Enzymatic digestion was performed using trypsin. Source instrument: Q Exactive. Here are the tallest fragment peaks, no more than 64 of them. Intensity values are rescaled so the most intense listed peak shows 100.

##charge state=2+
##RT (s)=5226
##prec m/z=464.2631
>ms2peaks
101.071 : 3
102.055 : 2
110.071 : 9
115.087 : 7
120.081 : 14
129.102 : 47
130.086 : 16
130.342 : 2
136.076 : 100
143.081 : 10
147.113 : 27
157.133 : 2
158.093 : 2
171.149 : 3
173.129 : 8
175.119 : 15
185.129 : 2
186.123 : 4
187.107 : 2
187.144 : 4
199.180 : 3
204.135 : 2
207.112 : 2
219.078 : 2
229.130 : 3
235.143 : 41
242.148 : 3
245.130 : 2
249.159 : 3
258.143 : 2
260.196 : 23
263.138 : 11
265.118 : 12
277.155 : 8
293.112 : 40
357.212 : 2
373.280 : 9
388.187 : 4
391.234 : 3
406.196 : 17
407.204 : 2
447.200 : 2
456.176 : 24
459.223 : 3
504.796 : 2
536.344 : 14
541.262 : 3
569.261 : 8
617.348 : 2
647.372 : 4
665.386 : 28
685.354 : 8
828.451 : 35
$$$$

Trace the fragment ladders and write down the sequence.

Neutral precursor mass: 926.512 Da, from m/z 464.2631 at charge 2+.

y ladder, read from the C-terminal end, beginning with water plus a proton (19.018):
y1 147.113: +128.095 = K
y2 260.196: +113.083 = L/I
y3 373.280: +113.084 = L/I
y4 536.344: +163.064 = Y
y5 665.386: +129.042 = E
y6 828.451: +163.065 = Y
From the last y ion to the whole peptide (MH+): 99.07 = V

The spectrum matches VYEYLLK, whose calculated mass is 926.511 Da. The ladders do not distinguish L from I.

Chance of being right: 0.99
Labelled peaks: 102.055 (imm. E), 129.102 (y1-H2O), 130.086 (y1-NH3), 136.076 (imm. Y), 147.113 (y1), 235.143 (a2), 245.130 (b2-H2O), 249.159 (int YL-CO), 260.196 (y2), 263.138 (b2), 265.118 (int YE-CO), 277.155 (int YL), 293.112 (int YE), 373.280 (y3), 388.187 (int EYL-H2O), 406.196 (int EYL), 456.176 (int YEY), 536.344 (y4), 569.261 (int YEYL), 647.372 (y5-H2O), 665.386 (y5), 828.451 (y6)